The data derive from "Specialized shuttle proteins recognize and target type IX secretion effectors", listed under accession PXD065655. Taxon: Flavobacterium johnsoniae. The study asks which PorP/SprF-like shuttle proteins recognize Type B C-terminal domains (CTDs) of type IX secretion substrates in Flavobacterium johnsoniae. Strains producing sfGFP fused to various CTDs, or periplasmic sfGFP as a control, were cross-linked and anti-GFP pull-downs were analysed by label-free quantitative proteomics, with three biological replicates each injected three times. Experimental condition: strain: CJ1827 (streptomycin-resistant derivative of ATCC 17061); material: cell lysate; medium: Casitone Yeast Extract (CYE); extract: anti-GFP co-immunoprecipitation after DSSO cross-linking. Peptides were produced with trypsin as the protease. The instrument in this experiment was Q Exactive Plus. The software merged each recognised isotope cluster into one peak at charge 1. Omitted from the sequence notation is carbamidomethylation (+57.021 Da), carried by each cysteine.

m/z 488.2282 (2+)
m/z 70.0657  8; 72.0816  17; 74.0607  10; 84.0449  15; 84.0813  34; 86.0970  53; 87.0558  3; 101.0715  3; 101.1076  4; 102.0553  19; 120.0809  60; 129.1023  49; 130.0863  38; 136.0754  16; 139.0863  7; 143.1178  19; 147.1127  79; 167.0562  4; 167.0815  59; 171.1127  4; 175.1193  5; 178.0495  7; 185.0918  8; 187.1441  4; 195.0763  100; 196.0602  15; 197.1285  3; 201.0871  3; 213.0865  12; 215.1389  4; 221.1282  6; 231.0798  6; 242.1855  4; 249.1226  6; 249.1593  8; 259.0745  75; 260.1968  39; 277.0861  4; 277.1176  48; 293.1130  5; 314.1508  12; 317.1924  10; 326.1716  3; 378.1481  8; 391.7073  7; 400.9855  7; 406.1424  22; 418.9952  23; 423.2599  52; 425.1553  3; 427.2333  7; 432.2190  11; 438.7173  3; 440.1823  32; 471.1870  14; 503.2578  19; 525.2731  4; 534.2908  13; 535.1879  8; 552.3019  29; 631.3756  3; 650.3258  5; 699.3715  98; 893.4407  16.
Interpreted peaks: 147.1127 [y1+], 260.1968 [y2+], 423.2599 [y3+], 552.3019 [y4+], 699.3715 [y5+], 277.0861 [b2+], 129.1023 [y1-H2O+], 130.0863 [y1-NH3+], 242.1855 [y2-H2O+], 534.2908 [y4-H2O+], 213.0865 [b2-CH4SO+], 259.0745 [b2-H2O+], 406.1424 [b3-H2O+], 535.1879 [b4-H2O+], 102.0553 [a1+], 249.1226 [FE-CO internal], 277.1176 [FE internal], 293.1130 [EY internal], 440.1823 [FEY internal], 84.0449 [immonium E-H2O], 84.0813 [immonium K-NH3], 86.0970 [immonium L/I], 101.1076 [immonium K], 120.0809 [immonium F], 136.0754 [immonium Y]
ID: EM[Oxidation]FEYLK (0.99)
Molecular formula: C45H66N8O14S
Precursor mass error: -0.1 ppm
Backbone bonds with an ion: 5 of 6
Neutral mass: 974.442 Da